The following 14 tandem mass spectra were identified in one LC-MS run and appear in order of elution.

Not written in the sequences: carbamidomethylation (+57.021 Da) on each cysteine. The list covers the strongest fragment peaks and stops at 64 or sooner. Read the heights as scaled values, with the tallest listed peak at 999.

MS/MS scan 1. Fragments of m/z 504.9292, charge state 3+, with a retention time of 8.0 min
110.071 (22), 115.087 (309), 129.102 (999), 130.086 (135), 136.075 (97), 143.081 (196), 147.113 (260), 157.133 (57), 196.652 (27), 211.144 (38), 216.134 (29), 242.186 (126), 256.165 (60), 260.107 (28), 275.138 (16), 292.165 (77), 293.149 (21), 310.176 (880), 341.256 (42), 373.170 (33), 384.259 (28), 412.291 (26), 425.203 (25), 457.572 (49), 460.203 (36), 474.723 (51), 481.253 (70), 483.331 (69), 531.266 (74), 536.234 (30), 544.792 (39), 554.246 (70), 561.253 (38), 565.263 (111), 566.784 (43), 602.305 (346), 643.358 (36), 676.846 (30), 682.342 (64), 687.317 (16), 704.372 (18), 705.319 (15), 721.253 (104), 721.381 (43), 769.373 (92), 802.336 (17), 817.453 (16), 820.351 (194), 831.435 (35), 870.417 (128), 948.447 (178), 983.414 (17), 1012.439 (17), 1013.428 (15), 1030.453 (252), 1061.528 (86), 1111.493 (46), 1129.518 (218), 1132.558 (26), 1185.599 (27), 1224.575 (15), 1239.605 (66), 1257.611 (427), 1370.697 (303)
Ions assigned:
- y1 +K, 147.113
- y2 +Y, 310.176
- y3 +D, 425.203
- y4 +E, 554.246
- y5 +K, 682.342
- y6 +S, 769.373
- y7 +T, 870.417
- y8 +C, 1030.453
- y9 +V, 1129.518
- y9(2+), 565.263
- y10 +K, 1257.611
- y11 +L, 1370.697
- y11(3+), 457.572
- y12(3+) +A, 481.253
- b2 +AA, 143.081
- b3 +L, 256.165
- b4 +K, 384.259
- b5 +V, 483.331
- b6 +C, 643.358
- b8 +TS, 831.435
- b10(2+) +KE, 544.792
- b11(2+) +D, 602.305
- y1-H2O, 129.102
- y1-NH3, 130.086
- y2-H2O, 292.165
- y2-NH3, 293.149
- y4-H2O, 536.234
- y8-H2O, 1012.439
- y8-NH3, 1013.428
- y10-H2O, 1239.605
- y11-H2O(2+), 676.846
- b11-H2O, 1185.599
- a2, 115.087
- int SK, 216.134
- int LK, 242.186
- int VC, 260.107
- int LKV, 341.256
- int KED, 373.170
- int ALKV, 412.291
- int SKED, 460.203
- imm(Y), 136.075
Putative peptide: AALKVCTSKEDYK 99%
Chemical formula: C65H109N17O22S; Calculated mass: 1511.7654 Da; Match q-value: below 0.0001; Taxon: Sordaria macrospora; Order not shown by the fragments: none

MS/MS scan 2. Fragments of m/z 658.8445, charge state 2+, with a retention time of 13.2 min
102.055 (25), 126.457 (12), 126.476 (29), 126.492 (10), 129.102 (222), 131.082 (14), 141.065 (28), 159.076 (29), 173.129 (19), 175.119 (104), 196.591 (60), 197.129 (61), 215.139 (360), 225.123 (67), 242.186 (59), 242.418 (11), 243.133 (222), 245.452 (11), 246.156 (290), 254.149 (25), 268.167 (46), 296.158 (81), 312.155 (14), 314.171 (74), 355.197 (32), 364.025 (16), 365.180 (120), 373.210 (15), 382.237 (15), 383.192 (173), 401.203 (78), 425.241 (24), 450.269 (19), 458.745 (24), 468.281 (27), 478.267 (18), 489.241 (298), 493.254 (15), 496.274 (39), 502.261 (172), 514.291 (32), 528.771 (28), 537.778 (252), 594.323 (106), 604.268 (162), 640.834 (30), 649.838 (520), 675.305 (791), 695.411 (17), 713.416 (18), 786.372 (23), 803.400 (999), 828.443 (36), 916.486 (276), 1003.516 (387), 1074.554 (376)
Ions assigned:
- y1 +R, 175.119
- y2 +A, 246.156
- y4 +NE, 489.241
- y5 +D, 604.268
- y6 +A, 675.305
- y7 +K, 803.400
- y8 +L, 916.486
- y8(2+), 458.745
- y9 +S, 1003.516
- y9(2+), 502.261
- y10 +A, 1074.554
- y10(2+), 537.778
- y11(2+) +L, 594.323
- b2 +EL, 243.133
- b3 +A, 314.171
- b4 +S, 401.203
- b5 +L, 514.291
- b7 +KA, 713.416
- b8 +D, 828.443
- y7-NH3, 786.372
- y9-H2O(2+), 493.254
- y10-H2O(2+), 528.771
- b2-H2O, 225.123
- b3-H2O, 296.158
- b4-H2O, 383.192
- b5-H2O, 496.274
- b7-H2O, 695.411
- a1, 102.055
- a2, 215.139
- a4, 373.210
- precursor-H2O(2+), 649.838
- int AS-CO, 131.082
- int AS-H2O, 141.065
- int AS, 159.076
- int LK, 242.186
Putative peptide: ELASLKADNEAR 99%
Chemical formula: C54H93N17O21; Calculated mass: 1315.6732 Da; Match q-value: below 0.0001; Taxon: Sordaria macrospora; Order not shown by the fragments: N9-E10

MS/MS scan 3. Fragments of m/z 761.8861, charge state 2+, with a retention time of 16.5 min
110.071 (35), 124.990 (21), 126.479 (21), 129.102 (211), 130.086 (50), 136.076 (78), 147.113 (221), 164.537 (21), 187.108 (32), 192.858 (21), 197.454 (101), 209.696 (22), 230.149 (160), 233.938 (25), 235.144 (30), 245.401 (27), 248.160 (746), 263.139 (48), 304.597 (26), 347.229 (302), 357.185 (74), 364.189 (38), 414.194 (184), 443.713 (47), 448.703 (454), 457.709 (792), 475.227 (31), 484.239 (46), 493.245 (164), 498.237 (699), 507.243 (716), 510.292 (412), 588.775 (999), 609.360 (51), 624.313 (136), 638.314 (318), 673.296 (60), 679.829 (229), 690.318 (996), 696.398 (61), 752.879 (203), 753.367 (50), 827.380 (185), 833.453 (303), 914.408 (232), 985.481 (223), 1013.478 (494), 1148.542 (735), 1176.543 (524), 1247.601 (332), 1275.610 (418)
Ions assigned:
- y1 +K, 147.113
- y2 +T, 248.160
- y3 +V, 347.229
- y4 +Y, 510.292
- y5 +V, 609.360
- y6 +S, 696.398
- y7 +H, 833.453
- b3 +RAE, 357.185
- b6 +FAD, 690.318
- b7 +H, 827.380
- b7(2+), 414.194
- b8 +S, 914.408
- b8(2+), 457.709
- b9 +V, 1013.478
- b9(2+), 507.243
- b10 +Y, 1176.543
- b10(2+), 588.775
- b11 +V, 1275.610
- b11(2+), 638.314
- y1-H2O, 129.102
- y1-NH3, 130.086
- y2-H2O, 230.149
- b6-NH3, 673.296
- b8-H2O(2+), 448.703
- b9-H2O(2+), 498.237
- b12-H2O(2+), 679.829
- a9, 985.481
- a10, 1148.542
- precursor-H2O(2+), 752.879
- precursor-NH3(2+), 753.367
- int SV, 187.108
- int VY-CO, 235.144
- int VY, 263.139
- int YVT, 364.189
- imm(H), 110.071
- imm(Y), 136.076
Putative peptide: RAEFADHSVYVTK 99%
Chemical formula: C68H103N19O21; Calculated mass: 1521.7576 Da; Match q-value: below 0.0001; Taxon: Sordaria macrospora; Order not shown by the fragments: R1-E3, F4-D6

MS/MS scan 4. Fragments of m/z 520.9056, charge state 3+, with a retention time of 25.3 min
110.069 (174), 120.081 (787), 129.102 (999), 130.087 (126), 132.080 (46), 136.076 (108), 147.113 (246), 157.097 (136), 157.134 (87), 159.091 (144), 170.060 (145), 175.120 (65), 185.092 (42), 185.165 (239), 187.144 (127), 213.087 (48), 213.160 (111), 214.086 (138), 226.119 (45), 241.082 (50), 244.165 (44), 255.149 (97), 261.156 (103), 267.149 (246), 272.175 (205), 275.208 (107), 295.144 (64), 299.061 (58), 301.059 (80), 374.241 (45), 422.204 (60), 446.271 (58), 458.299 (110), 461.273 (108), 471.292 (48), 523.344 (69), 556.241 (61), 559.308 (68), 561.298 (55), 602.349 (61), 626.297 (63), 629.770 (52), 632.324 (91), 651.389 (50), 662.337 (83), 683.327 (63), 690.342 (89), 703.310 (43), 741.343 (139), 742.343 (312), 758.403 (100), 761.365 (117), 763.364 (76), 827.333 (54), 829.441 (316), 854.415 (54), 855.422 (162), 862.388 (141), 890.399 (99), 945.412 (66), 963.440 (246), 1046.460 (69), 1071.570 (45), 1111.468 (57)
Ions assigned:
- y1 +K, 147.113
- y2 +K, 275.208
- y4 +GE, 461.273
- y6 +ND, 690.342
- y8 +GD, 862.388
- y9 +T, 963.440
- b2 +GV, 157.097
- y1-NH3, 130.087
- a2, 129.102
- imm(F), 120.081
Putative peptide: GVFFM[Oxidation]TGDNDGEKK 99%
Chemical formula: C67H101N17O24S; Calculated mass: 1559.6926 Da; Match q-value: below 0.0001; Taxon: Sordaria macrospora; Order not shown by the fragments: G1-V2, F3-M5, G7-D8, N9-D10, G11-E12

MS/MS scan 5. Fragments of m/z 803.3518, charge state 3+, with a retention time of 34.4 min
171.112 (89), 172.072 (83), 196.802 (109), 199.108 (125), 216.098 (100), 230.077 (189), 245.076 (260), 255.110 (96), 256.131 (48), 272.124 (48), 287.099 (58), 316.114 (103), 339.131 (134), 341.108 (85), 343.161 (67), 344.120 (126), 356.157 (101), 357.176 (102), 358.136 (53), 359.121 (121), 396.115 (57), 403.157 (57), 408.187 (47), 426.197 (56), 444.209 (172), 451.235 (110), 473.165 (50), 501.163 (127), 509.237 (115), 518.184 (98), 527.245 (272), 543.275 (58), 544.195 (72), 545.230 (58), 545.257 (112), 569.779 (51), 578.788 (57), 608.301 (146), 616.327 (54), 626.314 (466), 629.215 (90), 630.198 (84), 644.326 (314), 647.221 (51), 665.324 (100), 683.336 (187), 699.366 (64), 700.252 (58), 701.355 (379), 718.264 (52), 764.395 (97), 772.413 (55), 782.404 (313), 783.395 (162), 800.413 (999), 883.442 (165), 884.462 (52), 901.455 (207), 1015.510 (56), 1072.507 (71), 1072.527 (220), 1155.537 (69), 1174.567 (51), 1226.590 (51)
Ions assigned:
- b2 +TP, 199.108
- b4 +SA, 357.176
- b5 +S, 444.209
- b6 +T, 545.257
- b7 +V, 644.326
- b8 +G, 701.355
- b9 +V, 800.413
- b10 +T, 901.455
- b11 +N, 1015.510
- b12 +G, 1072.527
- y3-H2O, 272.124
- b5-H2O, 426.197
- b6-H2O, 527.245
- b7-H2O, 626.314
- b8-H2O, 683.336
- b9-H2O, 782.404
- b14-H2O, 1226.590
- a2, 171.112
- a7, 616.327
- int NG, 172.072
- int TN, 216.098
- int ND, 230.077
- int DE, 245.076
- int PSA, 256.131
- int NDG, 287.099
- int DEA, 316.114
- int PSAS, 343.161
- int NGGD, 344.120
- int ANDG, 358.136
- int GGDE, 359.121
- int PSASTV, 543.275
Putative peptide: TPSASTVGVTNGTANDGASSNGGDEAA 90%
Chemical formula: C93H150N30O45; Calculated mass: 2407.0371 Da; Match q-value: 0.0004; Taxon: Sordaria macrospora; Order not shown by the fragments: T1-P2, S3-A4, T13-A27

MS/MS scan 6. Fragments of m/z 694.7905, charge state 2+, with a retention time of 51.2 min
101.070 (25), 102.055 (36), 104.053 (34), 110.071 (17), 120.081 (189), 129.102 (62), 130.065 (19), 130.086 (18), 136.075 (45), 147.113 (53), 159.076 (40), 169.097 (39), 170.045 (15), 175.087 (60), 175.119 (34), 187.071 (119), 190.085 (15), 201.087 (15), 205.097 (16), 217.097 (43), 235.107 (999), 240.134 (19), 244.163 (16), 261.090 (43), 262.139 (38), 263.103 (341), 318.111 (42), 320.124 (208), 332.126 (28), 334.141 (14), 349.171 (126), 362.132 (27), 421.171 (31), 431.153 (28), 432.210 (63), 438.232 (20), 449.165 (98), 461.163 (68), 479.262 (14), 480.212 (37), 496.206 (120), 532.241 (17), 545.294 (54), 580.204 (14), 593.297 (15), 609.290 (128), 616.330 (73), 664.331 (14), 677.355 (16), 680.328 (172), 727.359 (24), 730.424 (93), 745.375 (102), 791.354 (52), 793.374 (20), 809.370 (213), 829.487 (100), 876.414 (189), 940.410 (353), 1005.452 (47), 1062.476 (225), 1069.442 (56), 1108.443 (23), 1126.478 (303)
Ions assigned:
- y1 +K, 147.113
- y2 +D, 262.139
- y3 +S, 349.171
- y4 +M[Oxidation], 496.206
- y5 +L, 609.290
- y6 +A, 680.328
- y7 +E, 809.370
- y8 +M, 940.410
- y9 +E, 1069.442
- y10 +G, 1126.478
- b2 +DF, 263.103
- b3 +G, 320.124
- b4 +E, 449.165
- b5 +M, 580.204
- y1-H2O, 129.102
- y1-NH3, 130.086
- y4-CH4SO, 432.210
- y5-CH4SO, 545.294
- y6-CH4SO, 616.330
- y7-CH4SO, 745.375
- y7-H2O, 791.354
- y8-CH4SO, 876.414
- y9-CH4SO, 1005.452
- y10-CH4SO, 1062.476
- b4-H2O, 431.153
- a2, 235.107
- a4, 421.171
- int GE-CO, 159.076
- int GE, 187.071
- int EA, 201.087
- int FG, 205.097
- int EM, 261.090
- int GEM, 318.111
- int MEA, 332.126
- int FGE, 334.141
- imm(E), 102.055
- imm(M), 104.053
- imm(F), 120.081
Putative peptide: DFGEMEALM[Oxidation]SDK 99%
Chemical formula: C57H89N13O23S2; Calculated mass: 1387.5636 Da; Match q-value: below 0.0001; Taxon: Sordaria macrospora; Order not shown by the fragments: D1-F2

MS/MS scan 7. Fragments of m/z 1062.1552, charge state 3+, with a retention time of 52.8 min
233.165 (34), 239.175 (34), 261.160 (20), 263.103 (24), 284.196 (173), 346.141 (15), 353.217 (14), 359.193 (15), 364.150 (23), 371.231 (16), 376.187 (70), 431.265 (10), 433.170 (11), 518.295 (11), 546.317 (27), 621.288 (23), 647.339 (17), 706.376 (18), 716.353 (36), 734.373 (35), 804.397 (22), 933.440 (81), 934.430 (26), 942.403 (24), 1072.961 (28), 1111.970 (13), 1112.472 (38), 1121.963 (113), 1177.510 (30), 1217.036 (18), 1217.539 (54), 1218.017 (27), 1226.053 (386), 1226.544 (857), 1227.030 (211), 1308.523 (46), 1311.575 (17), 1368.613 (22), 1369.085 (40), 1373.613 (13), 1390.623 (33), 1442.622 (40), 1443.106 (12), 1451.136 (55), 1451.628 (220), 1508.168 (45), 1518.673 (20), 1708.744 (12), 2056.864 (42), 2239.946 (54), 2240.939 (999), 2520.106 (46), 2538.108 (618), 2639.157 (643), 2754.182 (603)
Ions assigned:
- y4, 546.317
- y6 +EE, 804.397
- y7 +E, 933.440
- y12, 1390.623
- y16, 1708.744
- y20, 2056.864
- y22 +PS, 2240.939
- y23(2+) +I, 1177.510
- y24(2+) +P, 1226.053
- y25 +S, 2538.108
- y27 +DT, 2754.182
- y28(2+) +F, 1451.136
- b3 +GIL, 284.196
- b4 +F, 431.265
- b6 +DT, 647.339
- b7 +S, 734.373
- b27, 2639.157
- y12-NH3, 1373.613
- y22-H2O(2+), 1111.970
- y22-NH3(2+), 1112.472
- y24-H2O(2+), 1217.036
- y24-NH3(2+), 1217.539
- y25-H2O, 2520.106
- y26-NH3(2+), 1311.575
- y27-H2O(2+), 1368.613
- y27-NH3(2+), 1369.085
- y28-NH3(2+), 1442.622
- b7-H2O, 716.353
- a7, 706.376
- int LF-CO, 233.165
- int LF, 261.160
- int FD, 263.103
- int FDT-H2O, 346.141
- int FDT, 364.150
- int LFD, 376.187
- y24(2+) isotope, 1226.544
Putative peptide: GILFDTSPIPSSSSSGSSSPSSADEEESQRR 90%
Chemical formula: C129H206N38O56; Calculated mass: 3183.4440 Da; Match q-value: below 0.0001; Taxon: Sordaria macrospora; Order not shown by the fragments: G1-L3, D5-T6, P10-S11, G16-S19, P20-D24, S28-R31

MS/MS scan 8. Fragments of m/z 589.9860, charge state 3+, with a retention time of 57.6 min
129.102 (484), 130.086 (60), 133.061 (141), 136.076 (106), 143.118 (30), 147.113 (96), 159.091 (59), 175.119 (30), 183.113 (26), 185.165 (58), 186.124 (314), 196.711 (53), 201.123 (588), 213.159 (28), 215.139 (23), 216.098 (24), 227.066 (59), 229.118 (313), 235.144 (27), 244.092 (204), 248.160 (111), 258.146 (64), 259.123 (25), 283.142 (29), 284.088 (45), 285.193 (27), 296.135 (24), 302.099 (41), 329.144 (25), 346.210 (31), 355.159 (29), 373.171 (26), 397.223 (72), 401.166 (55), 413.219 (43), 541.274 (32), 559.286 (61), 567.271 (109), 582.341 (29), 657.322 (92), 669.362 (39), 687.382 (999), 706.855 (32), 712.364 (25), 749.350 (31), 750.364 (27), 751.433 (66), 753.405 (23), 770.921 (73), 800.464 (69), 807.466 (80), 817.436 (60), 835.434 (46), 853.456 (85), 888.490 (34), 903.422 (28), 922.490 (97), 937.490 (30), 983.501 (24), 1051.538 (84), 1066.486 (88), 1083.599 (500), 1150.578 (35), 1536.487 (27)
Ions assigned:
- y1 +K, 147.113
- y3 +AQ, 346.210
- y6 +PPF, 687.382
- y7 +L, 800.464
- y9 +PW, 1083.599
- b2 +VE, 229.118
- b4 +GD, 401.166
- y1-H2O, 129.102
- y1-NH3, 130.086
- a2, 201.123
- a3, 258.146
- a4, 373.171
- int GK, 186.124
- int EGD-H2O, 284.088
- int VGK, 285.193
- int EGD, 302.099
- int GDVG, 329.144
- int PWL, 397.223
- int PPFA, 413.219
- int PPFAQ, 541.274
- imm(W), 159.091
Putative peptide: VEGDVGKPWLPPFAQK 90%
Chemical formula: C84H126N20O22; Calculated mass: 1766.9356 Da; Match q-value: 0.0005; Taxon: Sordaria macrospora; Order not shown by the fragments: V1-E2, G3-D4, V5-K7, P8-W9, P11-F13, A14-Q15

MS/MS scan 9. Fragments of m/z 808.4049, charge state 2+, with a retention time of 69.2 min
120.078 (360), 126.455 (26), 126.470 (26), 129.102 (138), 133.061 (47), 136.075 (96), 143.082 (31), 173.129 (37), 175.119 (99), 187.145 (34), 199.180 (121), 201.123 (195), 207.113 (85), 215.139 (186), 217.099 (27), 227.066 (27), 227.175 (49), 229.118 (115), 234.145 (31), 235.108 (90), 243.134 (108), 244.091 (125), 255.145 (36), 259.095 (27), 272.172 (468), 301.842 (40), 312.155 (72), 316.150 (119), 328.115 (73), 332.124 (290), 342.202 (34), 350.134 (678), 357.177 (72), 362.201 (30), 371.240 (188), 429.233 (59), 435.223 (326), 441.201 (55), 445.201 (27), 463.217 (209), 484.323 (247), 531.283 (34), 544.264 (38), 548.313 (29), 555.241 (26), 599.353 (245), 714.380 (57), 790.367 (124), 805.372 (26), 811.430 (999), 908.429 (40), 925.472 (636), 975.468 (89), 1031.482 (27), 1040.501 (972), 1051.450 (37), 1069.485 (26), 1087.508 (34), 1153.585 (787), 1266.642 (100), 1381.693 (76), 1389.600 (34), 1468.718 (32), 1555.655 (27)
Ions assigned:
- y1 +R, 175.119
- y2 +P, 272.172
- y3 +V, 371.240
- y4 +I, 484.323
- y5 +D, 599.353
- y6 +D, 714.380
- y7 +P, 811.430
- y8 +N, 925.472
- y9 +D, 1040.501
- y10 +L, 1153.585
- y12 +DI, 1381.693
- y13 +S, 1468.718
- b2 +FS, 235.108
- b3 +D, 350.134
- b4 +I, 463.217
- b7 +LDN, 805.372
- y2-NH3, 255.145
- b2-H2O, 217.099
- b3-H2O, 332.124
- a2, 207.113
- a4, 435.223
- int IL-CO, 199.180
- int DI-CO, 201.123
- int IL, 227.175
- int DI, 229.118
- int SDI, 316.150
- int PDD, 328.115
- int DIL, 342.202
- int SDIL, 429.233
Putative peptide: FSDILDNPDDIVPR 99%
Chemical formula: C71H110N18O25; Calculated mass: 1614.7890 Da; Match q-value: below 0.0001; Taxon: Sordaria macrospora; Order not shown by the fragments: none

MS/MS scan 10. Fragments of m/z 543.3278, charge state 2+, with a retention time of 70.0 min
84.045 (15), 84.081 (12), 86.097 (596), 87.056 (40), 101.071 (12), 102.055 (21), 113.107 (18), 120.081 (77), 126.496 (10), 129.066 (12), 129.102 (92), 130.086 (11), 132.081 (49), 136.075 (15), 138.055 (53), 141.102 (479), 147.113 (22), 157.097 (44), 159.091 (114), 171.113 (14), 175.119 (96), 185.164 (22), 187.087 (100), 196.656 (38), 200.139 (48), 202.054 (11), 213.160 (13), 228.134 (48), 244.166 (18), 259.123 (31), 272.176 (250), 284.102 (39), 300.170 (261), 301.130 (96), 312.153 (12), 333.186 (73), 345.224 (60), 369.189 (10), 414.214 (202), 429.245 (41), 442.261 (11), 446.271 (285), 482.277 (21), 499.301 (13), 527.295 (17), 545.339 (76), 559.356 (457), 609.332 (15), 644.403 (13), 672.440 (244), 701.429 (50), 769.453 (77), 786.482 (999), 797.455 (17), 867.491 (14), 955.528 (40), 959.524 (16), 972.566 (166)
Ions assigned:
- y1 +R, 175.119
- y3 +GL, 345.224
- y4 +T, 446.271
- y5 +I, 559.356
- y6 +I, 672.440
- y7 +N, 786.482
- y8 +W, 972.566
- b2 +IW, 300.170
- b3 +N, 414.214
- b4 +I, 527.295
- y4-NH3, 429.245
- y7-NH3, 769.453
- y8-NH3, 955.528
- a2, 272.176
- a4, 499.301
- int GL, 171.113
- int WN, 301.130
- imm(L/I), 86.097
- imm(N), 87.056
- imm(W), 159.091
Putative peptide: IWNIITGLR 99%
Chemical formula: C51H84N14O12; Calculated mass: 1084.6393 Da; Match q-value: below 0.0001; Taxon: Sordaria macrospora; Order not shown by the fragments: G7-L8
Further peaks fit a co-eluting peptide: GVASALGLGAEGVVLGTR (3+), giving b2 157.097, b3 228.134, y3 333.186, y5 545.339, y7 701.429, b10 797.455

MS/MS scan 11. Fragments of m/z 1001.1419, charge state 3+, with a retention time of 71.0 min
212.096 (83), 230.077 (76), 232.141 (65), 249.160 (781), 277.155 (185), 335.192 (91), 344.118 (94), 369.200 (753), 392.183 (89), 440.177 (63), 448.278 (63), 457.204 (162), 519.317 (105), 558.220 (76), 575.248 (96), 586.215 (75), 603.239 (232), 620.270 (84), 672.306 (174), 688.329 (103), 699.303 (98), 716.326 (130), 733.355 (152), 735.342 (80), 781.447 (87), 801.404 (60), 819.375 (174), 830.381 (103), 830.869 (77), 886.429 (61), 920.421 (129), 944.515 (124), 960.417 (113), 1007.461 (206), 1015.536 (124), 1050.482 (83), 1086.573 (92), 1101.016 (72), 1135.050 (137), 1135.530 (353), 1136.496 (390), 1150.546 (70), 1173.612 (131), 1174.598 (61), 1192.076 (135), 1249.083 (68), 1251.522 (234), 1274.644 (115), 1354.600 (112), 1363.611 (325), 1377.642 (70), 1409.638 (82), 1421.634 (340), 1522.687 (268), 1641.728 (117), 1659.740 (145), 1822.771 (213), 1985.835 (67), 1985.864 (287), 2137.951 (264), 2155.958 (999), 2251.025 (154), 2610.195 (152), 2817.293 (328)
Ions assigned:
- y2 +GR, 232.141
- y3 +H, 369.200
- y6 +STD, 672.306
- y7 +F, 819.375
- y8 +T, 920.421
- y9 +S, 1007.461
- y10 +E, 1136.496
- y11 +D, 1251.522
- y13 +GL, 1421.634
- y14 +T, 1522.687
- y15 +H, 1659.740
- y15(2+), 830.381
- y17 +YY, 1985.864
- y19 +GL, 2155.958
- y23, 2610.195
- b2 +YI, 277.155
- b3 +D, 392.183
- b5 +NN, 620.270
- b6 +L, 733.355
- y15-H2O, 1641.728
- y19-H2O, 2137.951
- y20-H2O, 2251.025
- y24-NH3(2+), 1354.600
- b5-NH3, 603.239
- b6-NH3, 716.326
- b8-NH3, 886.429
- a2, 249.160
- int DN, 230.077
- int DNN, 344.118
- int IDNN, 457.204
Putative peptide: YIDNNLLGLYYHTGLDESTFSTDHGR 99%
Chemical formula: C133H193N35O45; Calculated mass: 3000.3890 Da; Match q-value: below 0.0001; Taxon: Sordaria macrospora; Order not shown by the fragments: Y1-I2, G8-L9, G14-L15, S21-D23, G25-R26
Further peaks fit a co-eluting peptide: ALPNCM[Oxidation]VWRPADGNETSAAYYVALTSK (3+), giving y3 335.192, y4 448.278, y5 519.317, y7 781.447, y8 944.515, y11 1173.612, y25 2817.293

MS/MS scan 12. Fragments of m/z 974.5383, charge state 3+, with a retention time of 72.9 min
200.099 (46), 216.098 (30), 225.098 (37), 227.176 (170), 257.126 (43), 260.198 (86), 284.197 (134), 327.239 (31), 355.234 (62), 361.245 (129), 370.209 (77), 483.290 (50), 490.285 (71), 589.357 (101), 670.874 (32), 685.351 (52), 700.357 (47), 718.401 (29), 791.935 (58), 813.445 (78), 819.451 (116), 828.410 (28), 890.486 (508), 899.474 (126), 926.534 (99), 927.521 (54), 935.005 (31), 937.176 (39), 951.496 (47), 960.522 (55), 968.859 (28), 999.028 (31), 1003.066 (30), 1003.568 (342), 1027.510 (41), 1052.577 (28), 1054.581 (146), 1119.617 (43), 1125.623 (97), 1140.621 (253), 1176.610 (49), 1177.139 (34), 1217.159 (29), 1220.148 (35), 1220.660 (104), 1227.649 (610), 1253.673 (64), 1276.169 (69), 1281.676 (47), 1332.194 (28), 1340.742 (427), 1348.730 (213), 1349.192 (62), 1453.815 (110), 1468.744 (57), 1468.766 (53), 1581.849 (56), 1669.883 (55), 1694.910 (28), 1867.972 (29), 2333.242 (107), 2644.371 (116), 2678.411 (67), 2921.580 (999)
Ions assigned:
- y2 +LK, 260.198
- y3 +T, 361.245
- y4 +E, 490.285
- y5 +V, 589.357
- y6 +E, 718.401
- y7 +T, 819.451
- y8 +A, 890.486
- y9 +L, 1003.568
- y10 +H, 1140.621
- y11 +S, 1227.649
- y13 +II, 1453.815
- y22(2+), 1220.148
- b2 +II, 227.176
- b3 +G, 284.197
- b4 +A, 355.234
- b5 +Q, 483.290
- b7 +SD, 685.351
- b8 +K, 813.445
- b9 +I, 926.534
- b10 +Q, 1054.581
- b11 +A, 1125.623
- b12 +Q, 1253.673
- b13 +S, 1340.742
- b13(2+), 670.874
- b14 +Q, 1468.766
- b15 +I, 1581.849
- b16 +I, 1694.910
- b22, 2333.242
- y25-NH3, 2678.411
- b18-NH3(2+), 951.496
- b25-H2O, 2644.371
- a4, 327.239
- precursor-NH3(3+), 968.859
- precursor, 2921.580
- int QS, 216.098
- int SH, 225.098
- int GAQ, 257.126
- int IGAQ, 370.209
Putative peptide: IIGAQSDKIQAQSQIISHLATEVETLK 99%
Chemical formula: C127H217N35O43; Calculated mass: 2920.5870 Da; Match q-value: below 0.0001; Taxon: Sordaria macrospora; Order not shown by the fragments: S6-D7, L26-K27

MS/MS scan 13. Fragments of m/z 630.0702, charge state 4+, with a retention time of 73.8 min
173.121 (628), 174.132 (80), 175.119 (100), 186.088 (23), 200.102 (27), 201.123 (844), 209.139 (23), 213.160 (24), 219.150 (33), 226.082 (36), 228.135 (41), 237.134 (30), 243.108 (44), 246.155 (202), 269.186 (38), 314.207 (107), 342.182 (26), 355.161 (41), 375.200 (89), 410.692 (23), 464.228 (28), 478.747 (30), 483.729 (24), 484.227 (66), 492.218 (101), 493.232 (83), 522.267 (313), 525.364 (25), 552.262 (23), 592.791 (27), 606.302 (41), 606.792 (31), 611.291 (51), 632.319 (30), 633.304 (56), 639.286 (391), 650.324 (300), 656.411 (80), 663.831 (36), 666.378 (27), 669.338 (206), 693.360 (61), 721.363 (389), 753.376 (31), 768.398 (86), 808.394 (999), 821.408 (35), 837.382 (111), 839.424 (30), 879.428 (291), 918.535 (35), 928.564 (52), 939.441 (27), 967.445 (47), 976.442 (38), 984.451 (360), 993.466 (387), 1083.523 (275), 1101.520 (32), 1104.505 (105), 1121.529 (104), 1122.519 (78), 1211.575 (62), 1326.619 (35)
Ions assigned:
- y1 +R, 175.119
- y2 +A, 246.155
- y3 +E, 375.200
- y4 +F, 522.267
- y5 +Q, 650.324
- y6 +A, 721.363
- y7 +S, 808.394
- y8 +A, 879.428
- y9 +N, 993.466
- y10 +Q, 1121.529
- b2 +SL, 201.123
- b3 +I, 314.207
- y5-H2O, 632.319
- y5-NH3, 633.304
- y9-NH3, 976.442
- y10-NH3, 1104.505
- y10-H2O(2+), 552.262
- int NA, 186.088
- int AQ, 200.102
- int VQ, 228.135
- int QN, 243.108
- int PGAE, 355.161
- int PGAEH, 492.218
- int PGAEHF, 639.286
Putative peptide: SLIPGAEHFPTFVQNASAQFEAR 99%
Chemical formula: C114H169N31O34; Calculated mass: 2516.2448 Da; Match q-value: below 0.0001; Taxon: Sordaria macrospora; Order not shown by the fragments: S1-L2, P4-V13

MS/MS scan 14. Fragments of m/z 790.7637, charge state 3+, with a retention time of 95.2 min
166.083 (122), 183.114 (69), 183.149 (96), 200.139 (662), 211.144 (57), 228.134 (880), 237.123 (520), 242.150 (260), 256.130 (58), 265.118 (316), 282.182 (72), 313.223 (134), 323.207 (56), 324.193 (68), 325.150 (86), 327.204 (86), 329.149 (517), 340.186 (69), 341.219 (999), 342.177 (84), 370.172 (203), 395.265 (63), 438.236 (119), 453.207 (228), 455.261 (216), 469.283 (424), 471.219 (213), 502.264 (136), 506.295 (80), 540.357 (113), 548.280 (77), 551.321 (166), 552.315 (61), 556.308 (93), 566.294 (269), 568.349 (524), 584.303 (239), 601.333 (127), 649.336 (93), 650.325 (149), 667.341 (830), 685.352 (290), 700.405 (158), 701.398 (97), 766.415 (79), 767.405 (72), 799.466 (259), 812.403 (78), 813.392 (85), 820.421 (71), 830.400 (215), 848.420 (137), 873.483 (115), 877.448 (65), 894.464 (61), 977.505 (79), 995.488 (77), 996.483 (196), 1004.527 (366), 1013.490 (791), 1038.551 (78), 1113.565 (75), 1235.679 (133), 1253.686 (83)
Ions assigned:
- y4, 502.264
- y5 +V, 601.333
- y6 +V, 700.405
- y7 +V, 799.466
- b7, 873.483
- b8 +M, 1004.527
- y5-NH3, 584.303
Putative peptide: RLVEDFLMPIEEVVVVPTER 90%
Chemical formula: C107H176N26O32S; Calculated mass: 2369.2665 Da; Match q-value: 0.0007; Taxon: Sordaria macrospora; Order not shown by the fragments: R1-L7, P9-V13, P17-R20

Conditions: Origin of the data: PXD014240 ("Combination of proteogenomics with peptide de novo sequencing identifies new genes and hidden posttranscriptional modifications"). Organism(s): Sordaria macrospora. Sample details: strain: R19027 (wild type); genotype: wild type; genome: PRJNA391581; material: mycelium; time: 7 days; medium: BMM liquid medium; method: trypsin digestion, pH 8. Protease used: trypsin.